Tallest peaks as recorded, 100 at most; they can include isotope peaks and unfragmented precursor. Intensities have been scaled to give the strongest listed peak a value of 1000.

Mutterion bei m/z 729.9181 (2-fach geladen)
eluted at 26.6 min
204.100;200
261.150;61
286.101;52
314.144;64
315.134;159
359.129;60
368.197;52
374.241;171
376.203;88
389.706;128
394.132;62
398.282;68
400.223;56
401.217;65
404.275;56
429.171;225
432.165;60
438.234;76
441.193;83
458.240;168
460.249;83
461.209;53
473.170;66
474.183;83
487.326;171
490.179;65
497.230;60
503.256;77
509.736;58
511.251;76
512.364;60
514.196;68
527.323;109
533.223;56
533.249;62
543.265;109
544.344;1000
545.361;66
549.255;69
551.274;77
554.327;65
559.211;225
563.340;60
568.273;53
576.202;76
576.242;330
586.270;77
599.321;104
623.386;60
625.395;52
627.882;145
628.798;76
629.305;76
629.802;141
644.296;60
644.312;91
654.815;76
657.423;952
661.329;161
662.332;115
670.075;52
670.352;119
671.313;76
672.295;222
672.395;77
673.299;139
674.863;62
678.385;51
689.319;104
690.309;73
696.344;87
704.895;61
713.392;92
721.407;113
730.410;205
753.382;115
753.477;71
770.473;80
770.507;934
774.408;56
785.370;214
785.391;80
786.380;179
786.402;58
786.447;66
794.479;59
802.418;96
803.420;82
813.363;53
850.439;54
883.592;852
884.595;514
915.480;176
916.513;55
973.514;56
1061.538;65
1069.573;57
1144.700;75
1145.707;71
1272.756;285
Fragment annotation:
261.15 → y2 +NK
374.24 → y3 +L
487.33 → y4 +L
544.34 → y5 +G
657.42 → y6 +L
770.51 → y7 +L
883.59 → y8 +L
1144.70 → y10 +NF
1272.76 → y11 +Q
672.40 → y12 2+ +A
315.13 → b3 +DAQ
429.17 → b4 +N
576.24 → b5 +F
689.32 → b6 +L
802.42 → b7 +L
915.48 → b8 +L
527.32 → y5-NH3
753.48 → y7-NH3
559.21 → b5-NH3
671.31 → b6-H2O
672.30 → b6-NH3
785.39 → b7-NH3
661.33 → a6
774.41 → a7
721.41 → precursor-NH3 2+
314.14 → internal AQN
461.21 → internal AQNF
503.26 → internal QNFL
662.33 → a6 isotope
673.30 → b6-NH3 isotope
803.42 → b7 isotope
884.60 → y8 isotope
1145.71 → y10 isotope
Likeliest peptide: DAQNFLLLGLLNK, 99%
Calculated monoisotopic mass: 1457.8242 Da | Mass error: -1.8 ppm | Matched intensity: 59% | Cleavages seen: 11 of 12 | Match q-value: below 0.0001 | Source protein: DNA polymerase epsilon subunit B (DPB2, P24482) | Position in protein: 278-290 | Observed mass: 1457.822 Da | Order not shown by the fragments: N12-K13

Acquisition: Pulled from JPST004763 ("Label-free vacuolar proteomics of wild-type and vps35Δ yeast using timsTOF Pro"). Sample: Saccharomyces cerevisiae. The sample: strain: BY4741; material: isolated vacuoles; genotype: vps35 deletion; time: stationary phase. Proteolytic enzyme: trypsin. MS used: timsTOF Pro.